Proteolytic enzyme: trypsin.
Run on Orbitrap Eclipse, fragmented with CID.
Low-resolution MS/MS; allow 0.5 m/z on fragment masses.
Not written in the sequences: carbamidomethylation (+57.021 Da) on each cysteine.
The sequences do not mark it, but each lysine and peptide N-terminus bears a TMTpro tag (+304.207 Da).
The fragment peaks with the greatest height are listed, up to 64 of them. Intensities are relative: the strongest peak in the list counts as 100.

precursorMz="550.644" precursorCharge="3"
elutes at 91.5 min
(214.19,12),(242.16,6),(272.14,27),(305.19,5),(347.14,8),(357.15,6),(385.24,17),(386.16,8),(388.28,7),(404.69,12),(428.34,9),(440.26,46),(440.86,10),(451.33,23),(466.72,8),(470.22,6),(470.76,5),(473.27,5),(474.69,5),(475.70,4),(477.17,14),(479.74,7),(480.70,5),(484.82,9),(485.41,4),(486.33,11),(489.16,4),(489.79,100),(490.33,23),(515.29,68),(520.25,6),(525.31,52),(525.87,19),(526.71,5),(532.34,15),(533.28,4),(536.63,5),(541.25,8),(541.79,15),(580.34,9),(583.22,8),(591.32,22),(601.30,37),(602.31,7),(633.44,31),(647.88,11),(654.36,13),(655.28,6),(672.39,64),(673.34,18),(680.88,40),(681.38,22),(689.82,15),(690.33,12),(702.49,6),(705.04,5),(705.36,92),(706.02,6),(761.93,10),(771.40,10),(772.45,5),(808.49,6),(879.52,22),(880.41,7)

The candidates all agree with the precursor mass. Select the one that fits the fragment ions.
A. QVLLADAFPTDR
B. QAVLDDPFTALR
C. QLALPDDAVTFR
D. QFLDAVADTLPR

D

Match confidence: 99%
Matched peaks:
* 272.14 = y2
* 385.24 = y3
* 440.26 = b5^2
* 486.33 = y4
* 489.79 = b6^2
* 525.31 = b7^2
* 580.34 = b2
* 583.22 = y5-H2O or b8^2
* 601.30 = y5
* 602.31 = y5+i
* 633.44 = b9^2
* 654.36 = y6-H2O
* 672.39 = y6
* 673.34 = y6+i
* 680.88 = b10-H2O^2
* 689.82 = b10^2
* 771.40 = y7
* 772.45 = y7+i
* 808.49 = b4
* 879.52 = b5
* 880.41 = b5+i